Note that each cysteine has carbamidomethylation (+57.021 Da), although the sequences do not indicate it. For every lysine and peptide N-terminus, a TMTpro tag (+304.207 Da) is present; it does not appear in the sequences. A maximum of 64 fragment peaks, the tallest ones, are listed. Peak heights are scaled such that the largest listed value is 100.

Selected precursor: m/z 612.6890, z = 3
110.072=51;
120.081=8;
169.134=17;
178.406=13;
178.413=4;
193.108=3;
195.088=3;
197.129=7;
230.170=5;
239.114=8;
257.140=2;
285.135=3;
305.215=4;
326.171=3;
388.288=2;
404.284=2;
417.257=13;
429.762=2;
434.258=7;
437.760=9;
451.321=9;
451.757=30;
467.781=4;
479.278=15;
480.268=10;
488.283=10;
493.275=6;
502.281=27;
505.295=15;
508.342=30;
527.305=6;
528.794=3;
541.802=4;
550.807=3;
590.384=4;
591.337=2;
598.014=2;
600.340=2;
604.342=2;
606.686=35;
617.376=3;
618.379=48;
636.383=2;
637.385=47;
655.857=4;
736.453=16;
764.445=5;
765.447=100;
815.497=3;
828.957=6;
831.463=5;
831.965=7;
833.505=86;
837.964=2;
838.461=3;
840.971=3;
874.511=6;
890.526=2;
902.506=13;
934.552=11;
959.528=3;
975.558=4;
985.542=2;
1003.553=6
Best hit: EALFHTPVEGK - 99%
Modifications: only the fixed ones
Bond coverage: 10 of 10
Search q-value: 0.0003
Species: Homo sapiens
Stretches of unproven order: none
What each peak is: b4 (765.45), y5 (833.51), immonium H (110.07), b3 (618.38), y3 (637.39), precursor-H2O 3+ (606.69), b5 2+ (451.76), y2 (508.34), b6 2+ (502.28), PV-CO internal (169.13), y4 (736.45), b2 (505.30), y5 2+ (417.26), b5 (902.51), y6 (934.55), y1 (451.32), immonium F (120.08), HT internal (239.11), PV internal (197.13), b1 (434.26), b6 (1003.55), b6-H2O 2+ (493.28), y7-H2O 2+ (527.31), a5 (874.51), a6 (975.56), b7-H2O 2+ (541.80), a3 (590.38), whole tag (305.22), b9-H2O 2+ (655.86), y6 2+ (467.78), PVE internal (326.17), y5-H2O (815.50), FH internal (285.14), b7 2+ (550.81), b6-H2O (985.54), FH-CO internal (257.14), b8-H2O 2+ (591.34), b8 2+ (600.34)

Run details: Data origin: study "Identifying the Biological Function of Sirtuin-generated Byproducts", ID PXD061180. The specimen is from Homo sapiens. Recorded for this sample: strain: HCT116; material: cell lysate; extract: soluble fraction after 48-58 °C heat gradient; multiplexed treatments: water control, O-acetyl-ADP-ribose, ADP-ribose, nicotinamide, NAD, AMP (1 mM each). Proteins were proteolysed with trypsin. Peptides were fragmented with HCD and the spectra were recorded on Orbitrap Fusion Lumos.